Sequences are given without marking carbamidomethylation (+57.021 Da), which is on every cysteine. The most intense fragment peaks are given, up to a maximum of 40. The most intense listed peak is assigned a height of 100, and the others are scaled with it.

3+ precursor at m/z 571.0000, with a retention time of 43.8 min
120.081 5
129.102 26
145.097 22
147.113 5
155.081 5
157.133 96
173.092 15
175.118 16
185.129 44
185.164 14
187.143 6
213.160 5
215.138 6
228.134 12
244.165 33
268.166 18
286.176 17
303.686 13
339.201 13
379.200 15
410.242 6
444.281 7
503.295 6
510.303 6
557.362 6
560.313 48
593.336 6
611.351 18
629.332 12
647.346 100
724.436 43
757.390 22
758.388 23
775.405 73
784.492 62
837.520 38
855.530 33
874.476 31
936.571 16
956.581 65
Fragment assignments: 175.118 is y1 | 503.295 is y4 | 560.313 is y5 | 647.346 is y6 | 775.405 is y7 | 874.476 is y8 | 510.303 is b6 | 611.351 is b7 | 724.436 is b8 | 837.520 is b9 | 629.332 is y6-H2O | 757.390 is y7-H2O | 379.200 is y7-H2O++ | 593.336 is b7-H2O | 145.097 is int. AT-CO | 155.081 is int. GP | 173.092 is int. AT | 185.164 is int. LV-CO | 187.143 is int. TI-CO | 213.160 is int. LV | 215.138 is int. TI | 228.134 is int. VQ | 268.166 is int. PVA
ID: GKGPVATILVQSGTLNR (99%)
Modified residues: none
Elemental formula: C74H131N23O23
Precursor error: -0.4 ppm
Bond coverage: 9 of 16
Apparently also in the isolation window: AITAGGLLSLPK (2+, m/z 570.85): 147.113 is y1 | 185.129 is b2 | 244.165 is y2 | 286.176 is b3 | 444.281 is y4 | 557.362 is y5 | 784.492 is y8 | 855.530 is y9 | 956.581 is y10

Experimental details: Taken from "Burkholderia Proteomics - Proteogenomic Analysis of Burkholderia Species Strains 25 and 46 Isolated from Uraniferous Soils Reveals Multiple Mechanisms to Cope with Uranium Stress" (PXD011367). Source organism: Burkholderia sp. H5.7(2011). Sample details: strain: SRS-46; genome: SAMN08567954; material: cells; treatment: untreated (no uranium); dose: 0 µM uranium; time: 1 day; medium: 4 M medium with 0.04% yeast extract. Digestion enzyme: trypsin. Spectra from Q Exactive.